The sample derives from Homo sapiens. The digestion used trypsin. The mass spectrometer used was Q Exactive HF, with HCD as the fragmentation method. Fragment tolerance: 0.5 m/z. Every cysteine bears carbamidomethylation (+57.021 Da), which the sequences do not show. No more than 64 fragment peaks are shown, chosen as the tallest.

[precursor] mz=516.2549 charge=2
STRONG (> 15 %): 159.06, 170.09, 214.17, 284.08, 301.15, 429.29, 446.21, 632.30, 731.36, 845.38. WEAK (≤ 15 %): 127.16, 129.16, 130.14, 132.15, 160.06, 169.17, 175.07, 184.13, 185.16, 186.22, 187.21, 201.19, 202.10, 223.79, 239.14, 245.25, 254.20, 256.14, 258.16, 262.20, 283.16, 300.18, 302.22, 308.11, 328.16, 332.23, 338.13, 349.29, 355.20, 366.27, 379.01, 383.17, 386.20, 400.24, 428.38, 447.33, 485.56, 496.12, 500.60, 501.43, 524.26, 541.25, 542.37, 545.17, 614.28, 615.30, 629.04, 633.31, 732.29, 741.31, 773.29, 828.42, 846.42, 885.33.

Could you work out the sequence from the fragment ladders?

The precursor sits at m/z 516.2549 with charge 2+, so the neutral mass is 1030.495 Da.

y ions in order from the C-terminus, measured from water plus a proton (19.018):
y1 175.07: +156.05 = R
y2 262.20: +87.13 = S
y3 349.29: +87.09 = S
y4 446.21: +96.92 = P
y5 632.30: +186.09 = W
y6 731.36: +99.06 = V
y7 845.38: +114.02 = N
The whole peptide (MH+) lies 186.12 above the last y ion, matching W

b ions in order from the N-terminus, measured from a proton (1.007):
b2 301.15: +300.14 = a gap (could be H + Y, or N + W, in either order)
b3 400.24: +99.09 = V

Spectrum assigned to WNVWPSSR (calc. 1030.498 Da).

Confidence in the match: 99%
Peak identities:
y1 175.07
y2 262.20
y3 349.29
y4 446.21
y5 632.30
y6 731.36
y7 845.38
b2 301.15
b3 400.24
y3-NH3 332.23
y5-H2O 614.28
y5-NH3 615.30
y7-NH3 828.42
b2-H2O 283.16
b2-NH3 284.08
b3-NH3 383.17
y4+i 447.33
y5+i 633.31
y6+i 732.29
y7+i 846.42